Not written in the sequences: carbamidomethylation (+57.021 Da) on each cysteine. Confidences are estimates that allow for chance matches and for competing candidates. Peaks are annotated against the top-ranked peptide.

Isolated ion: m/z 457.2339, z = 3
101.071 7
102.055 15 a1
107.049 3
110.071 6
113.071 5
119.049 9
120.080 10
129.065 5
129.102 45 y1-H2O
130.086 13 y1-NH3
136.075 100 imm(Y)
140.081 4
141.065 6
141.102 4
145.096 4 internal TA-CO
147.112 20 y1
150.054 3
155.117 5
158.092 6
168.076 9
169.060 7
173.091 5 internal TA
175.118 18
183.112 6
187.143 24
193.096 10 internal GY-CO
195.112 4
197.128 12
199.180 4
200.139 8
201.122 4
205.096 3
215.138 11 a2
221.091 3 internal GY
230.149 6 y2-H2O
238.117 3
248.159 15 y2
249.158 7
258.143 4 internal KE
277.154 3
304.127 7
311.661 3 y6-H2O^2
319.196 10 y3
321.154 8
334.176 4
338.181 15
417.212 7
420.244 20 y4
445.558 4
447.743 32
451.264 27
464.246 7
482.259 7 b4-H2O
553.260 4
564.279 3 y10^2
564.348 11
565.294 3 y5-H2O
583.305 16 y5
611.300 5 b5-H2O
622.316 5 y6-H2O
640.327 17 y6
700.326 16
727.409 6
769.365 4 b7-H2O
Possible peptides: {"ELKEETGYTATK": 0.99}
Modified residues: none; Theoretical neutral mass: 1368.6773 Da; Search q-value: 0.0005; Precursor neutral mass: 1368.680 Da; Order not shown by the fragments: E1-L2, K3-T6

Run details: The sample was taken from Brugia malayi. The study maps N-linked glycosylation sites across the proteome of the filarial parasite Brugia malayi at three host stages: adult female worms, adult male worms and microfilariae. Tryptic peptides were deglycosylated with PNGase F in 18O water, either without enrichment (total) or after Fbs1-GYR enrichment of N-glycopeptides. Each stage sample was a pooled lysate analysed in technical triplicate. The sample: material: whole worms; time: adult male; treatment: PNGase F deglycosylation in 18O water; extract: total tryptic peptides (no enrichment). Proteins were subjected to digestion with trypsin. Analysis was carried out on Q Exactive.